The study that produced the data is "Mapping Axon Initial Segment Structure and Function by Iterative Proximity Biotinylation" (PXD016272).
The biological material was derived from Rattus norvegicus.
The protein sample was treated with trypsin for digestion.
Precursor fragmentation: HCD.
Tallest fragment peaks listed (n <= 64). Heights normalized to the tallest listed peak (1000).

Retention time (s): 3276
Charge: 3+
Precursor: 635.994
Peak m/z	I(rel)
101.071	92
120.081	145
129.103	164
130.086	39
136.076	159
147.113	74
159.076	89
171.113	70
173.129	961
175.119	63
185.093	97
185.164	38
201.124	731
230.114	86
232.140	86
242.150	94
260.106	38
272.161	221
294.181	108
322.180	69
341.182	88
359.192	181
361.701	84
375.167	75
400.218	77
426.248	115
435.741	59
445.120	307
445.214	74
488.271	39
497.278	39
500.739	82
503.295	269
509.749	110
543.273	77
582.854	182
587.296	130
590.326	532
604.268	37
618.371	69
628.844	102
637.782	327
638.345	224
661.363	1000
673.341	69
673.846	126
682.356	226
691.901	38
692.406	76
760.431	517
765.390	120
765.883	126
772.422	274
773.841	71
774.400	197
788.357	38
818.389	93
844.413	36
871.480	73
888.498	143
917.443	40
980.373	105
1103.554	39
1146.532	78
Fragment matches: 175.119 (y1 +R) | 232.140 (y2 +G) | 503.295 (y5 +GTL) | 590.326 (y6 +S) | 661.363 (y7 +A) | 760.431 (y8 +V) | 888.498 (y9 +Q) | 682.356 (y13 2+) | 774.400 (y15 2+ +PS) | 201.124 (b2 +TV) | 272.161 (b3 +A) | 359.192 (b4 +S) | 543.273 (b6 +PS) | 917.443 (b9 +PYN) | 1146.532 (b11 +TQ) | 322.180 (y7-H2O 2+) | 435.741 (y9-H2O 2+) | 673.341 (y13-H2O 2+) | 673.846 (y13-NH3 2+) | 765.390 (y15-H2O 2+) | 765.883 (y15-NH3 2+) | 844.413 (y17-H2O 2+) | 341.182 (b4-H2O) | 173.129 (a2) | 159.076 (internal AS) | 171.113 (internal VA) | 185.093 (internal SP) | 230.114 (internal TQ) | 375.167 (internal PYN) | 400.218 (internal TQVA) | 101.071 (Imm-Q) | 136.076 (Imm-Y)
Possible sequences: {"TVASPSPYNTQVASGTLGR": "99%"}
Calculated mass: 1904.9592 Da | Intensity explained: 66% | Backbone bonds with an ion: 12 of 18 | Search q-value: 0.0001 | Order taken from the database: T1-V2, P5-S6, P7-N9, G15-L17